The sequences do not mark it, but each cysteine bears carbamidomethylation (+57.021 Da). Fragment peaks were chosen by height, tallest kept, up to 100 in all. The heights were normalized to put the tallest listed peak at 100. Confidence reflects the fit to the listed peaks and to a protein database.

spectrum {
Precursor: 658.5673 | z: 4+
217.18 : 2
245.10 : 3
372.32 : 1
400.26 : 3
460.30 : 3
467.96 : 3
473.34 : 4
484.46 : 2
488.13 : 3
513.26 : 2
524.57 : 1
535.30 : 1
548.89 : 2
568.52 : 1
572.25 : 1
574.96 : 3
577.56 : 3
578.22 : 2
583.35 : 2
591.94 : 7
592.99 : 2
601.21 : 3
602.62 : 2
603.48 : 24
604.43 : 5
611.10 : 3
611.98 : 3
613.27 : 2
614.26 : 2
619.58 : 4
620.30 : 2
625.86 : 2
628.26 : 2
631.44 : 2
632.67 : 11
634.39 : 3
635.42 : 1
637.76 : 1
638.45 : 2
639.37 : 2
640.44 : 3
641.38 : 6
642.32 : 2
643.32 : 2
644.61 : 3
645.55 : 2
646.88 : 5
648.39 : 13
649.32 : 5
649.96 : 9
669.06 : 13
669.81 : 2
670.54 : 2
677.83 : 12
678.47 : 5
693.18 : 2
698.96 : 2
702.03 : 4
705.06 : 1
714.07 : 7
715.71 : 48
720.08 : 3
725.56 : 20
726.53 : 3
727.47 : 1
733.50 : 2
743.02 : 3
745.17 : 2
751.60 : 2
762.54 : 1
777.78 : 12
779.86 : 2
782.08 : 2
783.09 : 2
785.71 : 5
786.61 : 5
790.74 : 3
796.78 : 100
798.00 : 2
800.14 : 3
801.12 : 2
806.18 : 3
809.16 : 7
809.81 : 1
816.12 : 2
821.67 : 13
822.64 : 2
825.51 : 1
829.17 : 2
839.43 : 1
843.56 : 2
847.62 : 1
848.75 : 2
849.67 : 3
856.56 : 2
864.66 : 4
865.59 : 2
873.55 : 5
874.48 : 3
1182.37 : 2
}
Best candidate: DEGWLAEHMLIMGLTNEKTGEEK
How sure: confident, 99%
Also possible: none close
PTMs: none; Molecular formula: C113H179N29O39S2; Error: +1.7 ppm; Explained intensity: 51%; Bond coverage: 8 of 22; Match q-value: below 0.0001; Order not shown by the fragments: D1-E2, A6-M9, G13-K23
Peaks accounted for:
y21+++	796.78
y19+++	715.71
y11++	603.48
y13++	725.56
b11++	648.39
y12++	669.06
y18+++	677.83
y20+++	777.78
b12++	714.07
b4	488.13
b2	245.10
b5	601.21
y14++	782.08

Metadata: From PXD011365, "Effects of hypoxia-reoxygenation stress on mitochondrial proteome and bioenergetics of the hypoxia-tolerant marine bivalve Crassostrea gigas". The sample was sourced from Magallana gigas. Experimental condition: material: gill mitochondria; extract: phosphoprotein-enriched mitochondrial proteins. The proteins were cleaved with trypsin. Fragments were measured at unit resolution, so match them within 0.5 m/z.